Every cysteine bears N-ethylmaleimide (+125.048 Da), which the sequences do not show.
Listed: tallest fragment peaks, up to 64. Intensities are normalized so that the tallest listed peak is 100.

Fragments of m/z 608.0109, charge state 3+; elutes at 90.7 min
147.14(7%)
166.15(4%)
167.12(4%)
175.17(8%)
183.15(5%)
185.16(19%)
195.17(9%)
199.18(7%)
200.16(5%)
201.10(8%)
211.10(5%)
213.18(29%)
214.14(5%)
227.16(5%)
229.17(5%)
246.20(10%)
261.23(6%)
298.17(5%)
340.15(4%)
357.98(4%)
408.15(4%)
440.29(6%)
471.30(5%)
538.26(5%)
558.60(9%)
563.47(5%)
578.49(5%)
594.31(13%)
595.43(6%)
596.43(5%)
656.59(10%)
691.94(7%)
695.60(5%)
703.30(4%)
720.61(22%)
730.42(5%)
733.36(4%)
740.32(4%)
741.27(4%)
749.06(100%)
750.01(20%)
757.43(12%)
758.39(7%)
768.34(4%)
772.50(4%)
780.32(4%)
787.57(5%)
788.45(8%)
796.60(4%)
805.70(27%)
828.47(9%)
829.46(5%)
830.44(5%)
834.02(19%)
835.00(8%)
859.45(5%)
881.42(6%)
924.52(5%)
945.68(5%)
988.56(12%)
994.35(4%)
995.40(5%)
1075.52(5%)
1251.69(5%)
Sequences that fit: {"[+42.0106]-LGIGGAQELSLRPLEAR": "probable"}
Mods: acetylation on the N-terminus; Molecular formula: C79H136N24O25; Precursor mass error: +0.0 ppm; Explained intensity: 50%; Bonds covered: 10 of 16; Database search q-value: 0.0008; Taxon: Homo sapiens; Precursor neutral mass: 1821.011 Da; Stretches of unproven order: Q7-E8, S10-E15
What each peak is:
mz,ion
175.17,y1
185.16,a2
195.17,b2-H2O
213.18,b2
229.17,y2-NH3
246.20,y2
298.17,a3
440.29,b5
656.59,y11++
691.94,y12++
720.61,y13++
749.06,y14++
768.34,b8
805.70,y15++
834.02,y16++
881.42,b9
924.52,y8-NH3

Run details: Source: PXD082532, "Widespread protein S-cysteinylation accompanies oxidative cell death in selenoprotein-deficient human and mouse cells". The study's record names Homo sapiens and Mus musculus. Sample details: extract: in-gel tryptic digest. Enzyme used for proteolysis: trypsin. Mass spectrometer Orbitrap Fusion Lumos, fragmentation HCD. Fragments were measured at unit resolution, so match them within 0.5 m/z.